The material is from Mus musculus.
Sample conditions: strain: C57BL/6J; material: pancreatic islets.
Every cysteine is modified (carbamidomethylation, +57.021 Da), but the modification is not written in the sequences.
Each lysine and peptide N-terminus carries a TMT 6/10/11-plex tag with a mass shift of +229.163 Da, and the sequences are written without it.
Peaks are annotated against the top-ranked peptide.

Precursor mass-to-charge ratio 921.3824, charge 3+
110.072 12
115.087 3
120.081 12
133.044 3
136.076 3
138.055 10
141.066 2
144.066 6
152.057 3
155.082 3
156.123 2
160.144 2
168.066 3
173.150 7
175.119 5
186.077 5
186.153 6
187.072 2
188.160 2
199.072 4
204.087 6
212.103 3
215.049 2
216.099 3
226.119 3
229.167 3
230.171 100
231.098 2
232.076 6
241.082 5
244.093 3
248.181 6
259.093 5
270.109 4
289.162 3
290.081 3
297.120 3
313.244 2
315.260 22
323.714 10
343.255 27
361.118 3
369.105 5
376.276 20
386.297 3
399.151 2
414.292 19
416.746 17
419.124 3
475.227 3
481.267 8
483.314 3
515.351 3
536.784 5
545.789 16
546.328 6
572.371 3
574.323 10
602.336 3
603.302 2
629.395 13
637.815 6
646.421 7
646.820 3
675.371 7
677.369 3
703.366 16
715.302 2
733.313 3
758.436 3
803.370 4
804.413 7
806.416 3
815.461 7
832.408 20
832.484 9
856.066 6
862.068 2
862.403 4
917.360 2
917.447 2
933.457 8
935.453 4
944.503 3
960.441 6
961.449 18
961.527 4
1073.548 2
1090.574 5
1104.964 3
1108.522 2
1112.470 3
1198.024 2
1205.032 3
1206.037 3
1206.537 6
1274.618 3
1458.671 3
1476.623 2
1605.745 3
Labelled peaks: y1 +K 376.276, y4 +GGR 646.421, y4++ 323.714, y6 +GE 832.484, y6++ 416.746, y7 +E 961.527, y7++ 481.267, y8 +E 1090.574, y8++ 545.789, y9++ +D 603.302, b1 +I 343.255, b2 +A 414.292, b3 +C 574.323, b4 +E 703.366, b5 +E 832.408, b6 +E 961.449, b7 +F 1108.522, y2-NH3 515.351, y3-NH3 572.371, y4-NH3 629.395, y5-NH3 758.436, y6-NH3 815.461, y7-NH3 944.503, y8-NH3 1073.548, y8-H2O++ 536.784, y10-H3PO4 1274.618, y10-H3PO4++ 637.815, a1 315.260, a2 386.297, a3 546.328, a4 675.371, a5 804.413, a6 933.457, internal-EG 187.072, internal-EE-CO 231.098, internal-AC 232.076, internal-EE-H2O 241.082, internal-GEG 244.093, internal-EE 259.093, internal-CE 290.081, internal-ACE 361.118, internal-CEE 419.124, imm(F) 120.081, imm(C(cam)) 133.044, cleaved tag 230.171
Candidate: IACEEEFS[Phospho]DS[Phospho]DEEGEGGRK
Confidence: near certain
Formula: C101[13C]8H172N26[15N]2O49P2S
Calculated mass: 2761.1233 Da
Error: +0.7 ppm
Explained intensity: 69%
Source protein: Histone deacetylase 1 (Hdac1, O09106)
Position in protein: 414-432
Organism: Mus musculus
Neutral mass: 2761.125 Da
Residues whose order the peaks leave open: S8-S10, G14-E15, G16-R18